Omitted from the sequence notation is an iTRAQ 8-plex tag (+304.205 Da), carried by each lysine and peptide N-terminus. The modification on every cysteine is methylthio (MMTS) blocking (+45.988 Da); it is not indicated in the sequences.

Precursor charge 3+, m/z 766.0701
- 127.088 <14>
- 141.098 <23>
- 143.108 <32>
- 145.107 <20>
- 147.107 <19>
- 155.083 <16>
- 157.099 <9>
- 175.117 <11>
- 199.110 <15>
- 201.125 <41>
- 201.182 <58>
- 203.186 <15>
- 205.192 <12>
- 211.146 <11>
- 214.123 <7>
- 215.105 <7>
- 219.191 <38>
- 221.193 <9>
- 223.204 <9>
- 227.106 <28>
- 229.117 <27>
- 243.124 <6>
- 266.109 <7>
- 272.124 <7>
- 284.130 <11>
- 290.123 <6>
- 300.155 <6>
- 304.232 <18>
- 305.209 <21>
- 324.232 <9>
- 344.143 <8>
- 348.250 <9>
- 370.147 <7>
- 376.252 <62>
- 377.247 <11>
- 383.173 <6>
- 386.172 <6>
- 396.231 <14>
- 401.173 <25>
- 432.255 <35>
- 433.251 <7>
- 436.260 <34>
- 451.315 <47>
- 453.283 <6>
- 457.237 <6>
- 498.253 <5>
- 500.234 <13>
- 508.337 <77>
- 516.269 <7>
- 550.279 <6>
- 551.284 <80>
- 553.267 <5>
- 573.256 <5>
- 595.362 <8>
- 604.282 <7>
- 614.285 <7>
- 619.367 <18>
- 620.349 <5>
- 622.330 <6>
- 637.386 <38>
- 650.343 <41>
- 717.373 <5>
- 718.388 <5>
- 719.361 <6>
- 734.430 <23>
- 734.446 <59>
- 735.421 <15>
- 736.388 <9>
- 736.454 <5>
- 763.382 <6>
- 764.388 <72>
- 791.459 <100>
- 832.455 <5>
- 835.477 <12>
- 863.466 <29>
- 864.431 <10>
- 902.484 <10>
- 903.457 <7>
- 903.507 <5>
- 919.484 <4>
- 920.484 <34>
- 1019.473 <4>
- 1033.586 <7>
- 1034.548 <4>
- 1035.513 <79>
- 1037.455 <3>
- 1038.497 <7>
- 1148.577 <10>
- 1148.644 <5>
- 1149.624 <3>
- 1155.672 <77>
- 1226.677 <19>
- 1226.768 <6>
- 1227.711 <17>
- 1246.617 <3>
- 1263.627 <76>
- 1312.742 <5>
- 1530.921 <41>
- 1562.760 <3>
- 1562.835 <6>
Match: MDVNVGDIDIEGPEGK (very high)
Modified residues: only the fixed ones; Precursor neutral mass: 2295.188 Da; Residues the ladder does not order: I10-E11
Explained peaks: 451.315 = y1; 508.337 = y2; 637.386 = y3; 734.430 = y4; 791.459 = y5; 396.231 = y5(2+); 1033.586 = y7; 717.373 = y11(2+); 436.260 = b1; 551.284 = b2; 650.343 = b3; 764.388 = b4; 863.466 = b5; 920.484 = b6; 1035.513 = b7; 1148.577 = b8; 1263.627 = b9; 1562.760 = b12; 619.367 = y3-18; 620.349 = y3-17; 902.484 = b6-18; 903.457 = b6-17; 1246.617 = b9-17; 127.088 = internal-GP-28; 155.083 = internal-GP; 157.099 = internal-VG; 201.125 = internal-DI-28; 229.117 = internal-DI; 272.124 = internal-VGD; 300.155 = internal-IEG; 344.143 = internal-DID

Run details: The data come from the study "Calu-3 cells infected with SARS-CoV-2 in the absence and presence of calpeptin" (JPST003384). Sample: Homo sapiens. Recorded for this sample: strain: Calu-3; material: cells. Cleaved with trypsin. The instrument was TripleTOF 5600.